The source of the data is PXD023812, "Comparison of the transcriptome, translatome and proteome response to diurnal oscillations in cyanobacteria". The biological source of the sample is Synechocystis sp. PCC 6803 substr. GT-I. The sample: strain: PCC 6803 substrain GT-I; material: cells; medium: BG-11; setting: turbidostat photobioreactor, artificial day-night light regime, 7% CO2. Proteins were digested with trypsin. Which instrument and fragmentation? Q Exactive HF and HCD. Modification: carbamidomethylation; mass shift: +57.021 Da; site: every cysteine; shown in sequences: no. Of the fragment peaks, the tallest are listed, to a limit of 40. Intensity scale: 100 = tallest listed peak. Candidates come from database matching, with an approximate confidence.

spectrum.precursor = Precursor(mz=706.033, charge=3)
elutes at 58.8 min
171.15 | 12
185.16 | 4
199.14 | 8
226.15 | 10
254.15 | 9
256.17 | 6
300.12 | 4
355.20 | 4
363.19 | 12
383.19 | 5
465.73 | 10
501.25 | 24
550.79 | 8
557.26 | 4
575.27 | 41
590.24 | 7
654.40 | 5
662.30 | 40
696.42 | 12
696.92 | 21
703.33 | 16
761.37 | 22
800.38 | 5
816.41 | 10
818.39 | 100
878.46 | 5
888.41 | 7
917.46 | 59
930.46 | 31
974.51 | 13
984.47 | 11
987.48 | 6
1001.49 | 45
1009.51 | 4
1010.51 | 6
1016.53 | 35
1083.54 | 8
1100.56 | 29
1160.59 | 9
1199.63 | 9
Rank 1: LPEFTDLNAVVVGVSPDSEK [confident]
PTMs: none | Backbone bonds with an ion: 11 of 19 | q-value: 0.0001 | Neutral mass: 2115.077 Da | Stretches of unproven order: L1-D6, P16-D17, S18-K20
Peak assignments: 363.19 is y3 | 575.27 is y5 | 662.30 is y6 | 761.37 is y7 | 818.39 is y8 | 917.46 is y9 | 1016.53 is y10 | 703.33 is b6 | 816.41 is b7 | 930.46 is b8 | 1001.49 is b9 | 1100.56 is b10 | 1199.63 is b11 | 557.26 is y5-18 | 800.38 is y8-18 | 984.47 is b9-17 | 1083.54 is b10-17 | 171.15 is int(VV-28) | 199.14 is int(VV) | 256.17 is int(VVG) | 300.12 is int(SPD) | 590.24 is int(PEFTD)